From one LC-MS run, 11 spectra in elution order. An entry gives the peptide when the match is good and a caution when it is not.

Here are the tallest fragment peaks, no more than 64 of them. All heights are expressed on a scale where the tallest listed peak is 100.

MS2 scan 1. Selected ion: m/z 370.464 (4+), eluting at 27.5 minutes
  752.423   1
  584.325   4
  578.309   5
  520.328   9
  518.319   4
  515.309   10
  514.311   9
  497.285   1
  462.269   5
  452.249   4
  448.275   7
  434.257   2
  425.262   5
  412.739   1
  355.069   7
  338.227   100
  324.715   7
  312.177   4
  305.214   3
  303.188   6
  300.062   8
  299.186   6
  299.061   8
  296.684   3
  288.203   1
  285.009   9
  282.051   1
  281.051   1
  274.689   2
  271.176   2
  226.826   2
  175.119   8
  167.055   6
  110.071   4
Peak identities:
* 175.119 = y1 +R
* 312.177 = y2 +H
* 425.262 = y3 +L
* 752.423 = y6 +PVM
* 434.257 = b1 +[TMTpro]-E
* 412.739 = b4^2 +HRP
* 462.269 = b5^2 +V
* 110.071 = imm H
* 305.214 = cleaved tag
Best match: [TMTpro]-EHRPVMLHR
How sure: 90%

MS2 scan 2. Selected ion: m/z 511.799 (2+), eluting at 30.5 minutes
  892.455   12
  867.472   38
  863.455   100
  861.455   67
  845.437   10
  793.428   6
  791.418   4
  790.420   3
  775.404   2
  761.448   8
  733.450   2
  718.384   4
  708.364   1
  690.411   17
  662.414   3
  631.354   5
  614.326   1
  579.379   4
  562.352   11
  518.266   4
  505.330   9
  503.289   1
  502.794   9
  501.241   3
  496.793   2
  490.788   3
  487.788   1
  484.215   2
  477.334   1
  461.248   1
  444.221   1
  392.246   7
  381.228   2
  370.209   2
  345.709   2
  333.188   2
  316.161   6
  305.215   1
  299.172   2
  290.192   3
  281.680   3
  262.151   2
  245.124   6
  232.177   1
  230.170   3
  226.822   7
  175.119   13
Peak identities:
* 175.119 = y1 +R
* 262.151 = y2 +S
* 333.188 = y3 +A
* 461.248 = y4 +Q
* 518.266 = y5 +G
* 631.354 = y6 +L
* 392.246 = b1 +[TMTpro]-S
* 505.330 = b2 +L
* 562.352 = b3 +G
* 690.411 = b4 +Q
* 761.448 = b5 +A
* 245.124 = y2-NH3
* 316.161 = y3-NH3
* 444.221 = y4-NH3
* 501.241 = y5-NH3
* 614.326 = y6-NH3
* 477.334 = a2
* 662.414 = a4
* 733.450 = a5
* 502.794 = parent-H2O^2
* 503.289 = parent-NH3^2
* 299.172 = LGQ internal
* 370.209 = LGQA internal
* 305.215 = cleaved tag
Best match: [TMTpro]-SLGQASR
How sure: 65%
Alternatives: [TMTpro]-SIGQASR, 35%
These differ only by I and L, which have the same mass.

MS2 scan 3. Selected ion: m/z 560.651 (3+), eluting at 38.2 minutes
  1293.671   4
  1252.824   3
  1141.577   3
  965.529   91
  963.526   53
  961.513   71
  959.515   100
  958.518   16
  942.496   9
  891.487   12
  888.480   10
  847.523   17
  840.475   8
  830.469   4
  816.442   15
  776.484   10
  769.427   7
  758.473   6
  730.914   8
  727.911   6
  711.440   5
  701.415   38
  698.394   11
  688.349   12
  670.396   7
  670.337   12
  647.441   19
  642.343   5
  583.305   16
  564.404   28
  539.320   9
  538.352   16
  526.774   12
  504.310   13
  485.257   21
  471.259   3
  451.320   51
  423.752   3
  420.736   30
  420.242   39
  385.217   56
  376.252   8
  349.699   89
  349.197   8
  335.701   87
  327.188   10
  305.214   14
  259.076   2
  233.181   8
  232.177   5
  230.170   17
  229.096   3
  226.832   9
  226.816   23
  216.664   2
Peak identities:
* 451.320 = y1 +K[TMTpro]
* 564.404 = y2 +L
* 711.440 = y3 +M[Oxidation]
* 376.252 = b1 +[TMTpro]-A
* 504.310 = b2 +Q
* 698.394 = b4 +GH
* 349.699 = b4^2
* 769.427 = b5 +A
* 385.217 = b5^2
* 420.736 = b6^2 +A
* 485.257 = b7^2 +E
* 647.441 = y3-CH4SO
* 776.484 = y4-CH4SO
* 847.523 = y5-CH4SO
* 965.529 = y6-NH3
* 670.396 = a4
* 539.320 = parent-CH4SO^3
* 840.475 = parent^2
* 305.214 = cleaved tag
Best match: [TMTpro]-AQGHAAEM[Oxidation]LK[TMTpro]
How sure: 99%

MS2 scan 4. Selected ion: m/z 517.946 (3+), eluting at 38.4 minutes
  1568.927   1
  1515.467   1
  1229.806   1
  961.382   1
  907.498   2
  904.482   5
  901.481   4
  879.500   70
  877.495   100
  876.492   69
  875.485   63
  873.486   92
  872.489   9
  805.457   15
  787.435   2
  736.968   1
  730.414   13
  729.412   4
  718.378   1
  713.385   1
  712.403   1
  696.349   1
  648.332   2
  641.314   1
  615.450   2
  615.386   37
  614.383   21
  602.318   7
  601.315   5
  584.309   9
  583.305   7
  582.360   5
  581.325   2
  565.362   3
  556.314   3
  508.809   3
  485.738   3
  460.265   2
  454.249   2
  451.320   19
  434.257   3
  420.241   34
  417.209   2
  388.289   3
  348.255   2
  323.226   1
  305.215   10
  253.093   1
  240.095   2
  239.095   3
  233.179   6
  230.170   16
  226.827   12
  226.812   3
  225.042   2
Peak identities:
* 451.320 = y1 +K[TMTpro]
* 582.360 = y2 +M
* 434.257 = b1 +[TMTpro]-E
* 581.325 = b2 +F
* 718.378 = b3 +H
* 417.209 = b4^2 +D
* 485.738 = b5^2 +H
* 305.215 = cleaved tag
Best match: [TMTpro]-EFHDHMK[TMTpro]
How sure: 90%

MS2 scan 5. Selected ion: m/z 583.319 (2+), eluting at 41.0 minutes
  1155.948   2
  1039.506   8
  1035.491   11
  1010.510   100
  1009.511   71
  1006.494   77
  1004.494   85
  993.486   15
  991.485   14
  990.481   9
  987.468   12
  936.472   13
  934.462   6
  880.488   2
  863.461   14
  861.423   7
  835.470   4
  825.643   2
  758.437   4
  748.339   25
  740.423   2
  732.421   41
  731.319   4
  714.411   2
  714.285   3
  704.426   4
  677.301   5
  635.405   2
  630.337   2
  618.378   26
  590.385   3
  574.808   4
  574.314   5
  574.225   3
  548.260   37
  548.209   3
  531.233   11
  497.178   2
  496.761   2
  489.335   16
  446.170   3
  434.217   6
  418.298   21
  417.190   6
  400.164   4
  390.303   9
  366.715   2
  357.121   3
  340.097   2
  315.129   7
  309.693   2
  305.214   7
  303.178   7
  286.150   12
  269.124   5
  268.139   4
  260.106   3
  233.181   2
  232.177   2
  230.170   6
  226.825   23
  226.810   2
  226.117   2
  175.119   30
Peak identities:
* 175.119 = y1 +R
* 303.178 = y2 +Q
* 434.217 = y3 +M
* 548.260 = y4 +N
* 677.301 = y5 +E
* 748.339 = y6 +A
* 418.298 = b1 +[TMTpro]-I
* 489.335 = b2 +A
* 618.378 = b3 +E
* 732.421 = b4 +N
* 863.461 = b5 +M
* 286.150 = y2-NH3
* 417.190 = y3-NH3
* 531.233 = y4-NH3
* 731.319 = y6-NH3
* 714.411 = b4-H2O
* 390.303 = a1
* 590.385 = a3
* 704.426 = a4
* 835.470 = a5
* 574.314 = parent-H2O^2
* 574.808 = parent-NH3^2
* 315.129 = AEN internal
* 446.170 = AENM internal
* 305.214 = cleaved tag
Best match: [TMTpro]-IAENMQR
How sure: 99%

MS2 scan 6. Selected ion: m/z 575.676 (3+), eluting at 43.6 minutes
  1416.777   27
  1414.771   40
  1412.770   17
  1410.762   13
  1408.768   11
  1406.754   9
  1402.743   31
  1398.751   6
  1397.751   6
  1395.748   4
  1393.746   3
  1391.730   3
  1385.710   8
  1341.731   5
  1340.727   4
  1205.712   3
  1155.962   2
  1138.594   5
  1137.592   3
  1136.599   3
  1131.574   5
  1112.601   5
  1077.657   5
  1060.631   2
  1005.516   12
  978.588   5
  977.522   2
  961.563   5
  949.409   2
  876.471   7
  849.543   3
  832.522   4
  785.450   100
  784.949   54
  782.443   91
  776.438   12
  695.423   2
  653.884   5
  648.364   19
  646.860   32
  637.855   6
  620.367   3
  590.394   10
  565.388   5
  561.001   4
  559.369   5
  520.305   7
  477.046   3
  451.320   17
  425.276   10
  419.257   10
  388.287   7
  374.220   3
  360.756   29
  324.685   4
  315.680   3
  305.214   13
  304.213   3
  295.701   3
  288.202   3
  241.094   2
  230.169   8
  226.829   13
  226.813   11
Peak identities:
* 451.320 = y1 +K[TMTpro]
* 304.213 = y2^2 +R
* 360.756 = y3^2 +I
* 849.543 = y4 +E
* 425.276 = y4^2
* 978.588 = y5 +E
* 1077.657 = y6 +V
* 1205.712 = y7 +Q
* 653.884 = y8^2 +T
* 419.257 = b1 +[TMTpro]-N
* 520.305 = b2 +T
* 648.364 = b3 +Q
* 876.471 = b5 +VE
* 1005.516 = b6 +E
* 637.855 = b8^2 +IR
* 590.394 = y2-NH3
* 295.701 = y2-NH3^2
* 832.522 = y4-NH3
* 961.563 = y5-NH3
* 1060.631 = y6-NH3
* 620.367 = a3
* 977.522 = a6
* 305.214 = cleaved tag
Best match: [TMTpro]-NTQVEEIRK[TMTpro]
How sure: 99%

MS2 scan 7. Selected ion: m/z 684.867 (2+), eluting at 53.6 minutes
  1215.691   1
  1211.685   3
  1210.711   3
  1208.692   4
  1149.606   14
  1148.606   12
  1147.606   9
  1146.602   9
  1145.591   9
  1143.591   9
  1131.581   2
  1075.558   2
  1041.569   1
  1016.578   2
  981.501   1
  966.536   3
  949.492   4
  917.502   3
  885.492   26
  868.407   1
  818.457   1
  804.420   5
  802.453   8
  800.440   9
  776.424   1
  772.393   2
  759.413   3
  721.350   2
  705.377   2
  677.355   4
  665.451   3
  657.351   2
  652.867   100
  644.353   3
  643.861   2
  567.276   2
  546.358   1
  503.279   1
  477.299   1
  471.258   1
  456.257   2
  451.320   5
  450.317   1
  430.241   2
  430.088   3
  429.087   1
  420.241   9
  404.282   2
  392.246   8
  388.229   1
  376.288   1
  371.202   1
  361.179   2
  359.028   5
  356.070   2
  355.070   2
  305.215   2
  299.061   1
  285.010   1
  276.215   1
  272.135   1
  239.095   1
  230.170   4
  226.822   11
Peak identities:
* 388.229 = y3 +VNR
* 802.453 = y7
* 949.492 = y8 +M[Oxidation]
* 420.241 = b1 +[TMTpro]-D
* 567.276 = b2 +M[Oxidation]
* 721.350 = b4 +PG
* 981.501 = b6 +FI
* 272.135 = y2-NH3
* 371.202 = y3-NH3
* 885.492 = y8-CH4SO
* 503.279 = b2-CH4SO
* 657.351 = b4-CH4SO
* 804.420 = b5-CH4SO
* 917.502 = b6-CH4SO
* 1016.578 = b7-CH4SO
* 392.246 = a1
* 652.867 = parent-CH4SO^2
* 305.215 = cleaved tag
Best match: [TMTpro]-DM[Oxidation]PGFIVNR
How sure: 90%

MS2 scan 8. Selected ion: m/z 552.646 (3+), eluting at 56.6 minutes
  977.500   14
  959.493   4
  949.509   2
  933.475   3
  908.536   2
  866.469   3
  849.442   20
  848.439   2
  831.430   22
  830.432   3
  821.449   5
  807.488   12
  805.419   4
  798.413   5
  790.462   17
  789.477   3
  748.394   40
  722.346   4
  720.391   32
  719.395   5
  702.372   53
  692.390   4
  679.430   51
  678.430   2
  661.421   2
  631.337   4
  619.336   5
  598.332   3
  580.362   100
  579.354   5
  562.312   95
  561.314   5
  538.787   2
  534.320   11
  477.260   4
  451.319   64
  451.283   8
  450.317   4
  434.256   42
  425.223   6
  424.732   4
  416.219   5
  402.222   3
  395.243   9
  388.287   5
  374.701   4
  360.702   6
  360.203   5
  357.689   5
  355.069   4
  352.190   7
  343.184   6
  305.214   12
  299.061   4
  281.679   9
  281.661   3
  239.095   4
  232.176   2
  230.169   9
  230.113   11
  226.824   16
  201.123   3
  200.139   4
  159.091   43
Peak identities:
* 451.319 = y1 +K[TMTpro]
* 580.362 = y2 +E
* 679.430 = y3 +V
* 807.488 = y4 +Q
* 908.536 = y5 +T
* 434.256 = b1 +[TMTpro]-E
* 562.312 = b2 +Q
* 748.394 = b3 +W
* 849.442 = b4 +T
* 977.500 = b5 +Q
* 281.679 = y2-H2O^2
* 661.421 = y3-H2O
* 789.477 = y4-H2O
* 790.462 = y4-NH3
* 395.243 = y4-H2O^2
* 831.430 = b4-H2O
* 959.493 = b5-H2O
* 534.320 = a2
* 821.449 = a4
* 949.509 = a5
* 230.113 = TQ internal
* 159.091 = imm W
* 305.214 = cleaved tag
Best match: [TMTpro]-EQWTQVEK[TMTpro]
How sure: 99%

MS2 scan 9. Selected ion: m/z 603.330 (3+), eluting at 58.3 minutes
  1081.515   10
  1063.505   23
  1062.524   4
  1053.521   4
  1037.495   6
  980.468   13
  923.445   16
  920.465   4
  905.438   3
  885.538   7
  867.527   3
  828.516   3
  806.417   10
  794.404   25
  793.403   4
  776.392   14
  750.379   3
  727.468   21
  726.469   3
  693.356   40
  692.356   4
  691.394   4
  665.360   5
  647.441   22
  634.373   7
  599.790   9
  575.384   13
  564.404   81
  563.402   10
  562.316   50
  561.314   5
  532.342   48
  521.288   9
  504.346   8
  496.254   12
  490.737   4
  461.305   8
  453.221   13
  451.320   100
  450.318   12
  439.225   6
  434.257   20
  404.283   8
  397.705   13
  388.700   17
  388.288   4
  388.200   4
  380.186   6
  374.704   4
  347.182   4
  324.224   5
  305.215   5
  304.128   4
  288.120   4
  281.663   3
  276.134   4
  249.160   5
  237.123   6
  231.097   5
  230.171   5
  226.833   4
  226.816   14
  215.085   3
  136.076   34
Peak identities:
* 451.320 = y1 +K[TMTpro]
* 564.404 = y2 +L
* 727.468 = y3 +Y
* 828.516 = y4 +T
* 885.538 = y5 +G
* 434.257 = b1 +[TMTpro]-E
* 562.316 = b2 +Q
* 693.356 = b3 +M
* 794.404 = b4 +T
* 923.445 = b5 +E
* 980.468 = b6 +G
* 1081.515 = b7 +T
* 867.527 = y5-H2O
* 776.392 = b4-H2O
* 905.438 = b5-H2O
* 1063.505 = b7-H2O
* 665.360 = a3
* 1053.521 = a7
* 231.097 = TE internal
* 288.120 = TEG internal
* 136.076 = imm Y
* 305.215 = cleaved tag
Best match: [TMTpro]-EQMTEGTYLK[TMTpro]
How sure: 99%
Another precursor seems to contribute: [TMTpro]-TDLGDNAAVPVK[TMTpro] [z=3] - b2 521.288, b3 634.373, y3 647.441, b4 691.394, b5 806.417, b6 920.465

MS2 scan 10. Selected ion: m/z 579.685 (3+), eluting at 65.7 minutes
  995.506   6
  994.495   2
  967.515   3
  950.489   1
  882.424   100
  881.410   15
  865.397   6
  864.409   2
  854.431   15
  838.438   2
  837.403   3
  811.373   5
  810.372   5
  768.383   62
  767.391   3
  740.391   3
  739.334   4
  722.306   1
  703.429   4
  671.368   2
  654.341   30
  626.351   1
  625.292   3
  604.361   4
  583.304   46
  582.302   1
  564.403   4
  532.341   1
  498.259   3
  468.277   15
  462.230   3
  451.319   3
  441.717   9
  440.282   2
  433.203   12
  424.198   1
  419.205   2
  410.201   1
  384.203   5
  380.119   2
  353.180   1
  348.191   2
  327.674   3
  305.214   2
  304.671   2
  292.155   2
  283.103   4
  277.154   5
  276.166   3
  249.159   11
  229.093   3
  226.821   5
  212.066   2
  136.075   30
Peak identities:
* 451.319 = y1 +K[TMTpro]
* 564.403 = y2 +I
* 604.361 = b3 +[TMTpro]-DLA
* 703.429 = b4 +V
* 305.214 = cleaved tag
Best match: [TMTpro]-DLAVEQNVIK[TMTpro]
How sure: 90%

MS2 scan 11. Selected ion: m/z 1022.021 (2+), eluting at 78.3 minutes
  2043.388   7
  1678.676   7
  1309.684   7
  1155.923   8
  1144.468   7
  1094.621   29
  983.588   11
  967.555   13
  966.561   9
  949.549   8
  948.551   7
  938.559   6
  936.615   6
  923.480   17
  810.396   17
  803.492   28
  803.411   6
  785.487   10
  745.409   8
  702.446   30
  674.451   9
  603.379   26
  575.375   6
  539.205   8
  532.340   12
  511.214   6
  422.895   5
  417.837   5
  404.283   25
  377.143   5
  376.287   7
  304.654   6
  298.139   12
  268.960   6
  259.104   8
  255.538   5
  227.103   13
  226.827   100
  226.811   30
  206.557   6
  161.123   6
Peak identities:
* 404.283 = b1 +[TMTpro]-V
* 532.340 = b2 +Q
* 603.379 = b3 +A
* 702.446 = b4 +V
* 803.492 = b5 +T
* 966.561 = b6 +Y
* 1094.621 = b7 +Q
* 785.487 = b5-H2O
* 948.551 = b6-H2O
* 376.287 = a1
* 575.375 = a3
* 674.451 = a4
* 938.559 = a6
* 259.104 = SGN internal
* 298.139 = PEA internal
* 377.143 = NFD internal
* 949.549 = b6-H2O 13C
Best match: [TMTpro]-VQAVTYQPEASGNFDL
How sure: 90%

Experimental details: The sample analysed here came from Bdellovibrio bacteriovorus HD100. Conditions of this sample: strain: HD100 and K-12 MG1655; material: cell pellet; genotype: wild type; medium: Ca/HEPES buffer. For digestion, trypsin was used. These spectra were measured on Orbitrap Fusion Lumos.